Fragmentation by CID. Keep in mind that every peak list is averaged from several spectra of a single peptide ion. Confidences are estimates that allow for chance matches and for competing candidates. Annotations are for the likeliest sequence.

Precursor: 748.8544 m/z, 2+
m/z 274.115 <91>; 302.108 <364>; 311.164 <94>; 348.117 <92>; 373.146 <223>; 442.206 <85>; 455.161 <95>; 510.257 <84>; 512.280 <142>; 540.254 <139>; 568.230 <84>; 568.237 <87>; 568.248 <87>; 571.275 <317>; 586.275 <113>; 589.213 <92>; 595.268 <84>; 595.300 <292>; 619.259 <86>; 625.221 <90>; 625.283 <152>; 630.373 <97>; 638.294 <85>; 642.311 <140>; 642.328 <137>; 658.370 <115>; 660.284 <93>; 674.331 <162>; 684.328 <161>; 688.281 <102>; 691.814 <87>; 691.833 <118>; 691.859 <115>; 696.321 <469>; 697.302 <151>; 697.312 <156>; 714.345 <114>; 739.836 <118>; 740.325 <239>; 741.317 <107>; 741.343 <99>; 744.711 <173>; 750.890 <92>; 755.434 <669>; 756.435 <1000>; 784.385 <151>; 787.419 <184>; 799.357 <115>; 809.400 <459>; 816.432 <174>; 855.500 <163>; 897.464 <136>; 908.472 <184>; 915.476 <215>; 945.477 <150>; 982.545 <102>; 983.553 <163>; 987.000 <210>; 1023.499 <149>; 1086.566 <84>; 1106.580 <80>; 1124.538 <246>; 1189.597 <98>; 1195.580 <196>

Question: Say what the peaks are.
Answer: 510.257 y4; 625.283 y5; 696.321 y6; 809.400 y7; 908.472 y8; 1023.499 y9; 1124.538 y10; 1195.580 y11; 302.108 b2; 373.146 b3; 589.213 b5; 688.281 b6; 274.115 a2; 660.284 a6; 739.836 parent-18(2+); 740.325 parent-17(2+)

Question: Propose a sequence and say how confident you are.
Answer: DWATDVIADSFTR (99%)

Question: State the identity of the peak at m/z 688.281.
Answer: Ion b6 is the peak at m/z 688.281: the first 6 residues (DWATDV), charge 1+.

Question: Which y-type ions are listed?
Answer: y4, y5, y6, y7, y8, y9, y10 and y11.

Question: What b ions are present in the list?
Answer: b2, b3, b5 and b6.